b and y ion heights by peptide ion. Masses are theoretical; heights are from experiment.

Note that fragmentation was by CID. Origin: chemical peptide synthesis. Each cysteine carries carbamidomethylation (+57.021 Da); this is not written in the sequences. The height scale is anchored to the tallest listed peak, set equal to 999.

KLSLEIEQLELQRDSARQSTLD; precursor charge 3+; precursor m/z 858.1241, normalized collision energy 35
242.186 2 b2
247.129 4 y2
286.176 5 b5++
329.218 11 b3
342.718 4 b6++
348.177 5 y3
360.188 7 y6++
407.239 3 b7++
435.209 3 y4
439.222 8 y8++
442.302 18 b4
471.269 7 b8++
563.267 6 y5
571.345 24 b5
574.786 22 y10++
592.332 12 b10++
684.429 52 b6
695.358 99 y12++
719.368 19 y6
759.879 97 y13++
790.405 18 y7
813.472 152 b7
816.421 78 y14++
848.467 117 b14++
877.437 107 y8
880.450 70 y15++
891.983 10 b15++
927.502 14 b16++
941.530 25 b8
944.972 211 y16++
992.464 28 y9
1001.514 278 y17++
1005.553 37 b17++
1054.614 16 b9
1066.035 250 y18++
1069.582 19 b18++
1113.098 11 b19++
1122.577 168 y19++
1148.565 17 y10
1163.622 20 b20++
1166.093 999 y20++
1183.657 22 b10
1222.635 539 y21++
1276.624 3 y11
1296.741 10 b11
1389.708 4 y12
1424.800 4 b12
1518.751 1 y13
1580.901 1 b13
1782.960 1 b15

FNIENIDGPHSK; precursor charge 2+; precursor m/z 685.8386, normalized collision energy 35
234.145 85 y2
262.119 442 b2
371.204 58 y3
375.203 145 b3
377.198 12 y7++
434.220 18 y8++
468.257 110 y4
498.741 30 y9++
504.245 162 b4
525.278 999 y5
555.283 540 y10++
569.270 17 b10++
612.304 188 y11++
612.786 130 b11++
618.288 161 b5
640.305 654 y6
731.372 232 b6
753.389 282 y7
846.399 492 b7
867.432 749 y8
903.421 40 b8
996.474 752 y9
1000.473 11 b9
1109.559 425 y10
1137.532 224 b10
1223.601 31 y11
1224.564 98 b11

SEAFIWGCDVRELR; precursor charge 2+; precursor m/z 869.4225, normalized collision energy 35
288.119 399 b3
288.203 399 y2
417.246 123 y3
435.187 114 b4
474.240 13 y7++
548.271 85 b5
573.347 24 y4
595.790 73 y9++
652.332 64 y10++
661.303 13 b11++
672.415 959 y5
725.825 75 b12++
725.867 75 y11++
734.351 86 b6
761.385 999 y12++
782.367 5 b13++
787.442 51 y6
791.372 54 b7
825.906 33 y13++
947.473 19 y7
951.403 19 b8
1004.494 110 y8
1066.430 120 b9
1165.498 12 b10
1190.573 120 y9
1303.658 23 y10
1321.599 88 b11
1450.642 482 b12
1450.726 482 y11
1521.763 1 y12
1563.726 174 b13